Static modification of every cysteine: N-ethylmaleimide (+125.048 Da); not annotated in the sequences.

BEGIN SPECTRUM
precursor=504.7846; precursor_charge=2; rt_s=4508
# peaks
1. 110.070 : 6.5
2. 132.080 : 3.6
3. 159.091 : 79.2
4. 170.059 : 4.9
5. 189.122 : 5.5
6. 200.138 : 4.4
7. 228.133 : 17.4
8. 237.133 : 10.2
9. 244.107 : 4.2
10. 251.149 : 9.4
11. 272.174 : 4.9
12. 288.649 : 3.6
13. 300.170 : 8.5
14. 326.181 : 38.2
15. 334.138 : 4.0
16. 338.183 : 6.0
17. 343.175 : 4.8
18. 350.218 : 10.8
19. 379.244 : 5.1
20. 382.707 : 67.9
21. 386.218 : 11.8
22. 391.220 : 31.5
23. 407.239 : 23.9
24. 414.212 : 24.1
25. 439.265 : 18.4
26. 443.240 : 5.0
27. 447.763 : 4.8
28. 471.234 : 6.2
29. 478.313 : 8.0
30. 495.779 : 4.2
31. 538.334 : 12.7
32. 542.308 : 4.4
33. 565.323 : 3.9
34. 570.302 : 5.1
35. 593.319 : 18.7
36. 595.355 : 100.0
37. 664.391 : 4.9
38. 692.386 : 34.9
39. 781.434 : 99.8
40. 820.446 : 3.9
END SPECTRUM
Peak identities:
* 595.355 = y6
* 781.434 = y7
* 159.091 = imm. W
* 326.181 = y3
* 391.220 = y7 2+
* 414.212 = b4
* 407.239 = internal GVIH
* 439.265 = y4
* 228.133 = b3
* 538.334 = y5
* 386.218 = a4
* 350.218 = internal VIH
* 237.133 = internal HV
* 251.149 = internal IH
* 300.170 = internal IW
* 110.070 = imm. H
* 471.234 = b5
* 189.122 = y2
* 570.302 = b6
* 443.240 = a5
* 272.174 = internal IW-CO
* 447.763 = y8 2+
* 343.175 = internal WGV
* 200.138 = a3
* 542.308 = a6
* 495.779 = p-H2O 2+
* 244.107 = internal WG
* 820.446 = b8
Call: GGIWGVIHVA
Certainty: 99%
Elemental formula: C48H73N13O11 | Monoisotopic mass: 1007.5553 Da | Precursor error: -0.6 ppm | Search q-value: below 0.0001 | Observed mass: 1007.555 Da | Peptide ends: one end was not made by the enzyme | Residues the ladder does not order: V9-A10

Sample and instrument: Species in the dataset: Yarrowia lipolytica and Rhodotorula toruloides. Proteins were digested with trypsin. Fragment ions were generated by HCD.